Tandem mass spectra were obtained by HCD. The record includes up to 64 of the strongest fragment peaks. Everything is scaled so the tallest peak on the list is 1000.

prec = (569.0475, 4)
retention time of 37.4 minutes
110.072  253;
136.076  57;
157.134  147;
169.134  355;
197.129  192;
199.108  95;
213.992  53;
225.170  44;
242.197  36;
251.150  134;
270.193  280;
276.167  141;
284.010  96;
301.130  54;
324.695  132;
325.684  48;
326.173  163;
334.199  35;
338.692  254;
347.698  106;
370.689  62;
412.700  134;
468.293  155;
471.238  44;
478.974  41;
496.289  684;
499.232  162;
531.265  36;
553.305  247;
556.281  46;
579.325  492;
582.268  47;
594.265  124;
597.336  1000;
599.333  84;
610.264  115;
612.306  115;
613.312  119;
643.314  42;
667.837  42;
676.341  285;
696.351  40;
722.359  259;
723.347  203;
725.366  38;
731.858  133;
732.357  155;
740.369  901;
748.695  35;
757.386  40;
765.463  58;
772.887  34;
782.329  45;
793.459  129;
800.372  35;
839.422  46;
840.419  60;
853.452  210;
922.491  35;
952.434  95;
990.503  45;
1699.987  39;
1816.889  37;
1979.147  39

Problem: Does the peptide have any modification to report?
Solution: No modifications to list.

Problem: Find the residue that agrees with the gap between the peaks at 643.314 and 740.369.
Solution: Measured gap 97.055 versus residue mass 97.053: a match to proline (P).

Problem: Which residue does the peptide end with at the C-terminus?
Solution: Residue: lysine (K).

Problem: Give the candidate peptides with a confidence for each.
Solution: RLPETPVEPTYHLPSSQGHK
Estimated confidence: near certain

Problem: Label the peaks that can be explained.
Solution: 110.072 = H immonium; 136.076 = Y immonium; 169.134 = internal PV-CO; 197.129 = internal PV; 199.108 = internal TP; 242.197 = a2; 251.150 = internal HL; 270.193 = b2; 301.130 = internal YH; 326.173 = internal PVE; 338.692 = b6-H2O++; 347.698 = b6++; 370.689 = y7++; 468.293 = a4; 496.289 = b4; 499.232 = internal PTYH; 556.281 = y5; 579.325 = b5-H2O; 594.265 = internal PSSQGH; 597.336 = b5; 643.314 = y6; 667.837 = y12-NH3++; 676.341 = y12++; 722.359 = y7-H2O; 723.347 = y7-NH3; 731.858 = y13-H2O++; 732.357 = y13-NH3++; 740.369 = y7; 765.463 = a7; 793.459 = b7; 853.452 = y8; 922.491 = b8; 990.503 = y9

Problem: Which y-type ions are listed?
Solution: y5, y6, y7, y8, y9 and y12.

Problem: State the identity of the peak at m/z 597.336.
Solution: The m/z 597.336 peak is b5, meaning the first 5 residues (RLPET), charge 1+.

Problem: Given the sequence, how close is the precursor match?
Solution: Compared with the calculated m/z (569.0473), the error amounts to +0.4 ppm.

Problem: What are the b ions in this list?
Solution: b2, b4, b5, b6, b7 and b8.